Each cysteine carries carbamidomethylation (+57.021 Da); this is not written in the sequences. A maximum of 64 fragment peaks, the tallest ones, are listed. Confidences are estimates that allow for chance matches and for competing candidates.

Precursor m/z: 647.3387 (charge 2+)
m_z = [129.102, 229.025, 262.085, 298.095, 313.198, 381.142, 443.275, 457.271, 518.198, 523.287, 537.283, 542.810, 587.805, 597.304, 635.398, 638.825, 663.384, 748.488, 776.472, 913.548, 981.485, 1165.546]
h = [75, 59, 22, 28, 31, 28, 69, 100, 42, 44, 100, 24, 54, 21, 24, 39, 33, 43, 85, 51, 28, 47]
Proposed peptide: (fo)-KRPPGVLHCTT (confidence 0.45); alternatively other (confidence 0.55)
Neutral mass: 1292.663 Da
Annotation: y3+ +CTT = 381.14, y4+ +H = 518.20, y9+ = 981.49, b2+ +(fo)-KR = 313.20, b6+ = 663.38, b7+ +L = 776.47, b8+ +H = 913.55, b8++ = 457.27, b9++ +C = 537.28, b10++ +T = 587.81, a1+ = 129.10, a6+ = 635.40, parent-NH3++ = 638.83, int. CT = 262.09, int. HC = 298.10

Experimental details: The biological material was derived from Homo sapiens. 1% sarkosyl extraction of frontal cortex, 100,000g pellet, trypsin or Lys-N digestion, stable isotope labelled standards, label-free LC-MS/MS on Orbitrap. Recorded for this sample: material: frontal cortex; clinical group: Alzheimer's disease. The proteins were cleaved with Lys-N. Tandem mass spectra were obtained on Orbitrap Eclipse by means of HCD fragmentation.